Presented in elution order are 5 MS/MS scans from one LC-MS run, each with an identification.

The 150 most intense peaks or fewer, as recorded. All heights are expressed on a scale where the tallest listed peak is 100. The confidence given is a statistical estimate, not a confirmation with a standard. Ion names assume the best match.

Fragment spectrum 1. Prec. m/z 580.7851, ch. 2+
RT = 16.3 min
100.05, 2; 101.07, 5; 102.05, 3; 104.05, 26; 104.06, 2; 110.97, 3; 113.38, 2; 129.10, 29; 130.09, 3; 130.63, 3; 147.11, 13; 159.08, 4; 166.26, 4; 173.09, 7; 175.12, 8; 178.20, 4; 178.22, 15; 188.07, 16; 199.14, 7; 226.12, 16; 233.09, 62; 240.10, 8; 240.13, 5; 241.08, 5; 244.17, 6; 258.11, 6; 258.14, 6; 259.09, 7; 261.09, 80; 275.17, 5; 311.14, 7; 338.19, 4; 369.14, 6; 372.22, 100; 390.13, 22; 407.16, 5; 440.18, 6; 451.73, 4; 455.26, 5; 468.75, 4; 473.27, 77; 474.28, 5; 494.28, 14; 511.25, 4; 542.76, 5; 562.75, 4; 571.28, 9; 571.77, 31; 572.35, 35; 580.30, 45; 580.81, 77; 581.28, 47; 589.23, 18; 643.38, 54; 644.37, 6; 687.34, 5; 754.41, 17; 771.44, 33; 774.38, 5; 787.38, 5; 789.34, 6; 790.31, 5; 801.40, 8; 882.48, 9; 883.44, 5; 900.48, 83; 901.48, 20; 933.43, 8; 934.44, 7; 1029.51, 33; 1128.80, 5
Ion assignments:
- 101.07: immonium Q
- 102.05: immonium E
- 104.05: immonium M
- 129.10: y1-H2O
- 130.09: y1-NH3
- 147.11: y1
- 226.12: int. PQ
- 233.09: a2
- 240.10: int. EQ-H2O
- 241.08: int. EE-H2O
- 258.11: int. EQ
- 258.14: y2-NH3
- 259.09: int. EE
- 261.09: b2
- 275.17: y2
- 372.22: y3
- 390.13: b3
- 455.26: y4-H2O
- 473.27: y4
- 474.28: y4 M+1
- 571.77: precursor-H2O(2+)
- 589.23: b5
- 643.38: y6
- 644.37: y6 M+1
- 754.41: y7-NH3
- 771.44: y7
- 789.34: b7
- 900.48: y8
- 901.48: y8 M+1
- 1029.51: y9
Hits:
1) MEEQAVTPQK	99%

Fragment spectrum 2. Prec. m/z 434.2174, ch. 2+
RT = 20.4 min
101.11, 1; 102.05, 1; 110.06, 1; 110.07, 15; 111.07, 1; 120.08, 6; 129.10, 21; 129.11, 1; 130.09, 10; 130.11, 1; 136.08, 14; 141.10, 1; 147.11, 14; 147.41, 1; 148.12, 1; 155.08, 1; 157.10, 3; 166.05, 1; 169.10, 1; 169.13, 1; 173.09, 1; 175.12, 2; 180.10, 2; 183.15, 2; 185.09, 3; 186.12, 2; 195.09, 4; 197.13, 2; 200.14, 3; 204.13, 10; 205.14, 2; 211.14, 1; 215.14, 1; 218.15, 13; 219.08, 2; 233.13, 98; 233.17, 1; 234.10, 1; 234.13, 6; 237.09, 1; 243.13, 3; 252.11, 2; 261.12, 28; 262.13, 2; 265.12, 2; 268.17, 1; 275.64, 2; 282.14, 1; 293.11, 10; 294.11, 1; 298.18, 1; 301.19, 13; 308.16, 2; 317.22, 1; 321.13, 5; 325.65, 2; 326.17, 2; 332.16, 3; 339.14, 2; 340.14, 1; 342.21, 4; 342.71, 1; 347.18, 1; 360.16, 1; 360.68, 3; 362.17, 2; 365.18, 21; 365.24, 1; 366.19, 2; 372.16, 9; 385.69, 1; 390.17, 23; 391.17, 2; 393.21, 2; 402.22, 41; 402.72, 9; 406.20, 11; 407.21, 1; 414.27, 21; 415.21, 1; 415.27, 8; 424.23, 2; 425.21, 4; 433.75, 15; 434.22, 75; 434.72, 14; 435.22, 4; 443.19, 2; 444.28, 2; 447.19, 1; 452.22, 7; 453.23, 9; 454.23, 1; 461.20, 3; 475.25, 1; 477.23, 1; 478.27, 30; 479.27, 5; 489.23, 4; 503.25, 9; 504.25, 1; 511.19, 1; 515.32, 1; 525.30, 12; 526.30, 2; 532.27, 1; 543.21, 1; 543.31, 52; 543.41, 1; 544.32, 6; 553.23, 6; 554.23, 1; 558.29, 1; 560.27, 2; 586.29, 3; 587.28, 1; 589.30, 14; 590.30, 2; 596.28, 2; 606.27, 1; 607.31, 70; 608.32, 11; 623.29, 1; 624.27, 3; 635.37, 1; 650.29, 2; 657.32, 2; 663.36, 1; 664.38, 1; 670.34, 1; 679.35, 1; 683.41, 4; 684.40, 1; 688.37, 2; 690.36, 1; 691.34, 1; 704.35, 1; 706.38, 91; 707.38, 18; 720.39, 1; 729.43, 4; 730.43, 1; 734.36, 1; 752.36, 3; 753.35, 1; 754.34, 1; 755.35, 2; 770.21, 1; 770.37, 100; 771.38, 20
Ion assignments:
- 101.11: immonium K
- 102.05: immonium E
- 129.10: y1-H2O
- 130.09: y1-NH3
- 130.11: y1-H2O M+1
- 136.08: immonium Y
- 147.11: y1
- 148.12: y1 M+1
- 200.14: y2-H2O
- 215.14: int. EL-CO
- 218.15: y2
- 219.08: int. M[Oxidation]A
- 233.13: a2
- 234.13: a2 M+1
- 243.13: int. EL
- 261.12: b2
- 262.13: b2 M+1
- 265.12: int. YE-CO
- 293.11: int. YE
- 294.11: int. YE M+1
- 301.19: y3-CH4SO
- 332.16: int. LM[Oxidation]A
- 347.18: y3-H2O
- 362.17: a3
- 365.18: y3
- 366.19: y3 M+1
- 372.16: b3-H2O
- 385.69: y6(2+)
- 390.17: b3
- 391.17: b3 M+1
- 402.22: precursor-CH4SO(2+)
- 402.72: precursor-CH4SO(2+) M+1
- 406.20: int. YEL
- 414.27: y4-CH4SO
- 415.27: y4-CH4SO M+1
- 425.21: precursor-H2O(2+)
- 434.22: precursor(2+)
- 434.72: precursor(2+) M+1
- 435.22: precursor(2+) M+2
- 461.20: int. ELM[Oxidation]A
- 475.25: a4
- 478.27: y4
- 479.27: y4 M+1
- 503.25: b4
- 504.25: b4 M+1
- 543.31: y5-CH4SO
- 544.32: y5-CH4SO M+1
- 553.23: int. YELM[Oxidation]
- 554.23: int. YELM[Oxidation] M+1
- 586.29: b5-CH4SO
- 587.28: b5-CH4SO M+1
- 589.30: y5-H2O
- 590.30: y5-H2O M+1
- 607.31: y5
- 608.32: y5 M+1
- 650.29: b5
- 657.32: b6-CH4SO
- 706.38: y6-CH4SO
- 707.38: y6-CH4SO M+1
- 752.36: y6-H2O
- 753.35: y6-NH3
- 770.37: y6
- 771.38: y6 M+1
Hits:
1) PYELM[Oxidation]AK	99%

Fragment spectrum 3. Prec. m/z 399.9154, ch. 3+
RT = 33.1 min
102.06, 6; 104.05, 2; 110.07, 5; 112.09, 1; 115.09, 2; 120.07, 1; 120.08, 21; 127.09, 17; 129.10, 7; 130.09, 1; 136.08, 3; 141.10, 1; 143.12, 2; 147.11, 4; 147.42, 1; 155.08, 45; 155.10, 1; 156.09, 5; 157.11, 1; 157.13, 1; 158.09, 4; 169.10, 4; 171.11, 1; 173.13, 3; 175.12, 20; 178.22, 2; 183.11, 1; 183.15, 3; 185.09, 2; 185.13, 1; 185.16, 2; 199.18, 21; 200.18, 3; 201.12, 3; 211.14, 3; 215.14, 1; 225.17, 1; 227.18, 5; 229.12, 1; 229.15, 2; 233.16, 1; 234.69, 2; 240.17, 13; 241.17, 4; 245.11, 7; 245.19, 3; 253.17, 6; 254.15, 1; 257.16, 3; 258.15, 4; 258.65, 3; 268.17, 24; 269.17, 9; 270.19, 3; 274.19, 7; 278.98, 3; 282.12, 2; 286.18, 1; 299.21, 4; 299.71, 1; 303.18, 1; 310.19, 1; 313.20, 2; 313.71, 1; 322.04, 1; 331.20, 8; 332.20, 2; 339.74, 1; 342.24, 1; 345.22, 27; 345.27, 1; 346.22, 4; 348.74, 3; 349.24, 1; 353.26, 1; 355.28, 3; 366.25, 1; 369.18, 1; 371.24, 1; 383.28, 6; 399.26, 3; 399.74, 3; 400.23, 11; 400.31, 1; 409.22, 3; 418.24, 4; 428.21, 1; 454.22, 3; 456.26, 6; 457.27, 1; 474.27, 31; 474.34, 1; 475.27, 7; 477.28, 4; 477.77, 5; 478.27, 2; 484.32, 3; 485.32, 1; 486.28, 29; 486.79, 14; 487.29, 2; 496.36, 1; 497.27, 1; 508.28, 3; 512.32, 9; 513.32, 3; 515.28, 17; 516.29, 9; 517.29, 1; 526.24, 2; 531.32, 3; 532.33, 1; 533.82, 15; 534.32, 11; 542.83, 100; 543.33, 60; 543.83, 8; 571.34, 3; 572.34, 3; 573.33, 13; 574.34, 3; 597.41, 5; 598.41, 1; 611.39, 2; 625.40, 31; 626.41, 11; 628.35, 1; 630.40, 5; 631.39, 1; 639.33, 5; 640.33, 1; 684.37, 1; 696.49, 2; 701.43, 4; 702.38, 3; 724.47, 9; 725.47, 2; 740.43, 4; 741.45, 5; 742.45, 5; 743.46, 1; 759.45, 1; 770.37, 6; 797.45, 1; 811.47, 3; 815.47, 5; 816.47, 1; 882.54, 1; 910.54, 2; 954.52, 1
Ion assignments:
- 102.06: immonium E
- 112.09: immonium R-NH3
- 143.12: int. AV-CO
- 157.11: y1-H2O
- 158.09: y1-NH3
- 171.11: int. AV
- 175.12: y1
- 199.18: a2
- 200.18: a2 M+1
- 201.12: int. EV-CO
- 227.18: b2
- 229.12: int. EV
- 240.17: b4-NH3(2+)
- 257.16: y2-NH3
- 270.19: int. LR
- 274.19: y2
- 313.20: b5(2+)
- 313.71: b5(2+) M+1
- 345.22: y3
- 346.22: y3 M+1
- 355.28: a3
- 366.25: b3-NH3
- 383.28: b3
- 456.26: y4-H2O
- 457.27: y4-H2O M+1
- 474.27: y4
- 475.27: y4 M+1
- 477.28: y8-H2O(2+)
- 477.77: y8-NH3(2+)
- 478.27: y8-NH3(2+) M+1
- 486.28: y8(2+)
- 486.79: y8(2+) M+1
- 487.29: y8(2+) M+2
- 496.36: b4
- 512.32: int. LRIE
- 513.32: int. LRIE M+1
- 533.82: y9-H2O(2+)
- 534.32: y9-H2O(2+) M+1
- 542.83: y9(2+)
- 543.33: y9(2+) M+1
- 543.83: y9(2+) M+2
- 573.33: y5
- 574.34: y5 M+1
- 597.41: a5
- 598.41: a5 M+1
- 625.40: b5
- 626.41: b5 M+1
- 684.37: y6-H2O
- 696.49: a6
- 702.38: y6
- 724.47: b6
- 725.47: b6 M+1
- 797.45: y7-H2O
- 815.47: y7
- 816.47: y7 M+1
Hits:
1) ILRIEVEAVR	99%

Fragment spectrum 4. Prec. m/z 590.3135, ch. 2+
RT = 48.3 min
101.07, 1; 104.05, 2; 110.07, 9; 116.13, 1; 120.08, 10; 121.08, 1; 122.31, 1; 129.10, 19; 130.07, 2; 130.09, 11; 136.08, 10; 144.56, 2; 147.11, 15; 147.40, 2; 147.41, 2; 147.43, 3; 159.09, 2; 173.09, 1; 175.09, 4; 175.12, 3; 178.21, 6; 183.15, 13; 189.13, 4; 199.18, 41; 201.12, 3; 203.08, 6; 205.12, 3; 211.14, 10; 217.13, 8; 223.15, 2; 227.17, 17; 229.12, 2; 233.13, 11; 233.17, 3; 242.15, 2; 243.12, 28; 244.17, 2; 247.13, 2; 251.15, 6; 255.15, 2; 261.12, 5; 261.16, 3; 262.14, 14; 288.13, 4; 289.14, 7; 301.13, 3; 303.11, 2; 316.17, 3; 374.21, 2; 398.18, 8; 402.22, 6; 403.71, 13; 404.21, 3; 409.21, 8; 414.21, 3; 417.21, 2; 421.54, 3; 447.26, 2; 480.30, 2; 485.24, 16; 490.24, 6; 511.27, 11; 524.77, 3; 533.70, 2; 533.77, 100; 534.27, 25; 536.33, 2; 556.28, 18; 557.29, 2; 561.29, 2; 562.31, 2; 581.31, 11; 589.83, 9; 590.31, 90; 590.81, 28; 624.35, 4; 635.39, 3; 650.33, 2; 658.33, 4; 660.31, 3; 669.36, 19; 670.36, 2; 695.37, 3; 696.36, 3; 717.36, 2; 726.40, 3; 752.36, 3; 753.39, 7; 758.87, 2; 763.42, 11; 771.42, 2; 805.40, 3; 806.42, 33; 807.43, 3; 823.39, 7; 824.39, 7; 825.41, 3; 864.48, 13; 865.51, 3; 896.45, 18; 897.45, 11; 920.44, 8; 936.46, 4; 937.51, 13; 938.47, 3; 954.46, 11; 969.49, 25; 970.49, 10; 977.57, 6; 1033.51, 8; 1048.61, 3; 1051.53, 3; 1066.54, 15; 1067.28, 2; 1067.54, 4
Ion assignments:
- 110.07: immonium H
- 120.08: immonium F
- 121.08: immonium F M+1
- 129.10: y1-H2O
- 130.09: y1-NH3
- 136.08: immonium Y
- 147.11: y1
- 183.15: a2
- 211.14: b2
- 223.15: int. HI-CO
- 233.13: int. PY-CO
- 233.17: int. IF-CO
- 247.13: b4-H2O(2+)
- 251.15: int. HI
- 261.12: int. PY
- 261.16: int. IF
- 262.14: y2
- 301.13: int. YH
- 374.21: b3
- 398.18: int. PYH
- 403.71: y6(2+)
- 404.21: y6(2+) M+1
- 409.21: y3
- 414.21: int. YHI
- 485.24: y7(2+)
- 511.27: b4
- 524.77: y8-H2O(2+)
- 533.77: y8(2+)
- 534.27: y8(2+) M+1
- 556.28: y4
- 557.29: y4 M+1
- 561.29: int. YHIF
- 581.31: precursor-H2O(2+)
- 590.31: precursor(2+)
- 590.81: precursor(2+) M+1
- 624.35: b5
- 658.33: int. PYHIF
- 669.36: y5
- 670.36: y5 M+1
- 771.42: b6
- 805.40: int. PYHIFF
- 806.42: y6
- 807.43: y6 M+1
- 969.49: y7
- 970.49: y7 M+1
- 1033.51: b8
- 1066.54: y8
- 1067.54: y8 M+1
Hits:
1) LPYHIFFDK	99%

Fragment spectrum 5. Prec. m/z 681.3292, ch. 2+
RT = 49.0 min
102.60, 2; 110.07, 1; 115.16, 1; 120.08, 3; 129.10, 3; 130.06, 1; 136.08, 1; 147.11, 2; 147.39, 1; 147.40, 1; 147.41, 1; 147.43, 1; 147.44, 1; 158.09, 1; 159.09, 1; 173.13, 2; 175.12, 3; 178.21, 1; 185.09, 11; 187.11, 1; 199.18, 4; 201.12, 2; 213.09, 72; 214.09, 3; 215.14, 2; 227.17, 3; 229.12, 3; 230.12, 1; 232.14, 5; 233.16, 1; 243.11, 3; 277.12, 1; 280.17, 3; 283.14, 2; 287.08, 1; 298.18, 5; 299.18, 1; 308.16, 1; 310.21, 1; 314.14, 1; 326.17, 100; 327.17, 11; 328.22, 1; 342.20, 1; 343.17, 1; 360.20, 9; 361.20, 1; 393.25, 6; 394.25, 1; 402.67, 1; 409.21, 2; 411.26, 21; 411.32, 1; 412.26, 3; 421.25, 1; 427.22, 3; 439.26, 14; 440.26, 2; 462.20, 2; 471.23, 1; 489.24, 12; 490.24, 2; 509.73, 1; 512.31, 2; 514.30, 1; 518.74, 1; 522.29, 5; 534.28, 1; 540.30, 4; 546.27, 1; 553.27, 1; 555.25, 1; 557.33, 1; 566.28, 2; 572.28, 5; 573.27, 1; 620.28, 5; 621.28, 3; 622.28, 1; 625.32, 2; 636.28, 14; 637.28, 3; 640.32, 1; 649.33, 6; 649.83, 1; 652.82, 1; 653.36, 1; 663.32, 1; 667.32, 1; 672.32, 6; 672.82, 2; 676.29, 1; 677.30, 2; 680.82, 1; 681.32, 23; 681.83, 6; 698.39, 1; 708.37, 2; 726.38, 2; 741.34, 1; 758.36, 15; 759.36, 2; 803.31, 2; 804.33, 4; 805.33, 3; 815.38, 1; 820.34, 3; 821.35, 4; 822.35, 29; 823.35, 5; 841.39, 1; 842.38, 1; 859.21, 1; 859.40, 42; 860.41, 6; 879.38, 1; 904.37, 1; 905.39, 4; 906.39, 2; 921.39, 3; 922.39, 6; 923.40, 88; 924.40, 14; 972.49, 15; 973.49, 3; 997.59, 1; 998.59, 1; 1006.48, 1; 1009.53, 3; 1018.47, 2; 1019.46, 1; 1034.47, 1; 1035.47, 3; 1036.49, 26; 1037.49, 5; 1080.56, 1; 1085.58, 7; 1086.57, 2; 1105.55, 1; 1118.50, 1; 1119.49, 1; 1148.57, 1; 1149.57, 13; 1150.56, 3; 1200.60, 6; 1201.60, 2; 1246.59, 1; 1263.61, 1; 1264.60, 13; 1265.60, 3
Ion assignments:
- 158.09: y1-NH3
- 159.09: immonium W
- 175.12: y1
- 185.09: a2
- 199.18: int. LI-CO
- 201.12: int. DL-CO
- 213.09: b2
- 214.09: b2 M+1
- 215.14: int. IT
- 227.17: int. LI
- 229.12: int. DL
- 232.14: y2
- 298.18: a3
- 299.18: a3 M+1
- 308.16: b3-H2O
- 310.21: int. LIT-H2O
- 326.17: b3
- 327.17: b3 M+1
- 328.22: int. LIT
- 342.20: int. DLI
- 343.17: y3-NH3
- 360.20: y3
- 361.20: y3 M+1
- 402.67: y6-H2O(2+)
- 411.26: a4
- 412.26: a4 M+1
- 421.25: b4-H2O
- 439.26: b4
- 440.26: b4 M+1
- 462.20: y7(2+)
- 471.23: y4-H2O
- 489.24: y4
- 490.24: y4 M+1
- 512.31: a5
- 514.30: int. LITW
- 522.29: b5-H2O
- 540.30: b5
- 566.28: y9-H2O(2+)
- 572.28: y5-CH4SO
- 573.27: y5-CH4SO M+1
- 636.28: y5
- 637.28: y5 M+1
- 649.33: precursor-CH4SO(2+)
- 649.83: precursor-CH4SO(2+) M+1
- 672.32: precursor-H2O(2+)
- 672.82: precursor-H2O(2+) M+1
- 681.32: precursor(2+)
- 681.83: precursor(2+) M+1
- 698.39: a6
- 708.37: b6-H2O
- 726.38: b6
- 758.36: y6-CH4SO
- 759.36: y6-CH4SO M+1
- 822.35: y6
- 823.35: y6 M+1
- 859.40: y7-CH4SO
- 860.41: y7-CH4SO M+1
- 905.39: y7-H2O
- 906.39: y7-H2O M+1
- 923.40: y7
- 924.40: y7 M+1
- 972.49: y8-CH4SO
- 973.49: y8-CH4SO M+1
- 1018.47: y8-H2O
- 1019.46: y8-NH3
- 1036.49: y8
- 1037.49: y8 M+1
- 1085.58: y9-CH4SO
- 1086.57: y9-CH4SO M+1
- 1149.57: y9
- 1150.56: y9 M+1
- 1200.60: y10-CH4SO
- 1201.60: y10-CH4SO M+1
- 1246.59: y10-H2O
- 1264.60: y10
- 1265.60: y10 M+1
Hits:
1) PDLITWM[Oxidation]EQGR	99%

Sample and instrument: Synthetic tryptic peptides representing human proteins were made in pools of about 1,000 peptides and measured by LC-MS/MS. Runs differ by peptide pool and by fragmentation method (HCD, CID, ETD, EThCD), to build a spectral library for deep-learning spectrum prediction. Experimental condition: run type: standard; material: synthetic tryptic peptide pool. Fragment spectra were generated by HCD and measured on Orbitrap Fusion ETD. The peptides are synthetic standards.